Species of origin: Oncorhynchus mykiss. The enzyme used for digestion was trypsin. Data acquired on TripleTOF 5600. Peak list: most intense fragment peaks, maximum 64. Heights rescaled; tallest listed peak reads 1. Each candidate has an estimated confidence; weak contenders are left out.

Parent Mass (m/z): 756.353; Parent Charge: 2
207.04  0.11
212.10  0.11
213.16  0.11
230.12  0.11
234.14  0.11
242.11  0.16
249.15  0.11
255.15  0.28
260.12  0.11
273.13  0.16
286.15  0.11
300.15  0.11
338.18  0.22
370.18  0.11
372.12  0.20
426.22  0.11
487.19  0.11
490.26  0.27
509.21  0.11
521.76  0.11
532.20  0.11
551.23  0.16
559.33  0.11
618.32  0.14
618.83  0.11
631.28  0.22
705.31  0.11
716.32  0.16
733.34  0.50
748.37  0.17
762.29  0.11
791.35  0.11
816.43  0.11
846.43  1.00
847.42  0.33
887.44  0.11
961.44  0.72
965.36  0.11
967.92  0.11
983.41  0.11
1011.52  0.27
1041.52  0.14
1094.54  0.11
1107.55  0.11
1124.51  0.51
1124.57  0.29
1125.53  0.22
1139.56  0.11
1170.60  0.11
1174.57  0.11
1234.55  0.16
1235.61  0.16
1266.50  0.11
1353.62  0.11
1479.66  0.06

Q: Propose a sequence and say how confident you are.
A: TGTQYDIQDSLDR
Probability correct: 99%
Other candidates: n/a

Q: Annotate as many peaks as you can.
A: b_3-H2O at 242.11, b_3 at 260.12, b_4-H2O at 370.18, y_4 at 490.26, b_5 at 551.23, y_6-NH3 at 716.32, y_6 at 733.34, y_7 at 846.43, y_8 at 961.44, y_9 at 1124.51, y_10-H2O at 1234.55, y_11 at 1353.62

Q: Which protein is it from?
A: Desmoplakin a (LOC110530427, A0A8C7LUI2), residues 2301 to 2313; the same sequence is also encoded elsewhere (other genes: 12).